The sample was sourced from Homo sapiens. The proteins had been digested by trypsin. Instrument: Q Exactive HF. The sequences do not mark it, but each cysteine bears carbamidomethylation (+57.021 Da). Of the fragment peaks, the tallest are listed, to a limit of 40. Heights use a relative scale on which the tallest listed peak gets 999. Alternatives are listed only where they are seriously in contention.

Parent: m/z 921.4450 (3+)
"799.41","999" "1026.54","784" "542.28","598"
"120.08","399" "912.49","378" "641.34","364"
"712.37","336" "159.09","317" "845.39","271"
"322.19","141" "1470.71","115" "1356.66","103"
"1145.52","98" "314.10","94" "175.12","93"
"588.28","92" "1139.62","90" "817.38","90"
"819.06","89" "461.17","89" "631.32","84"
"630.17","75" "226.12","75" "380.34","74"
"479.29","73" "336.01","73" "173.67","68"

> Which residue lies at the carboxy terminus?
It is arginine (R).

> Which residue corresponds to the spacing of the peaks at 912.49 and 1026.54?
The interval measures 114.05 and matches asparagine (N), residue mass 114.04.

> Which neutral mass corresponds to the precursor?
2761.313 Da, obtained as 3 × (m/z − 1.00728).

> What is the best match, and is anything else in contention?
1. GTWKDWAQTAFDESINLSAVGYFR | 0.99

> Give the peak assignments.
ion	m/z
y7	799.41
y9	1026.54
y4	542.28
imm. F	120.08
y8	912.49
y5	641.34
y6	712.37
imm. W	159.09
b7	845.39
y2	322.19
y13	1470.71
b10	1145.52
y1	175.12
b5	588.28
y10	1139.62

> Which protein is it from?
Aldehyde oxidase (AOX1, Q06278), residues 1120 to 1143.

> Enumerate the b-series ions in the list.
b5, b7 and b10.

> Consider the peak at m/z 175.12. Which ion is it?
m/z 175.12 is identified as y1, representing the last residue (R), charge 1+.

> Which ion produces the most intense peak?
What appears at m/z 799.41 is y7, namely the last 7 residues (SAVGYFR), charge 1+.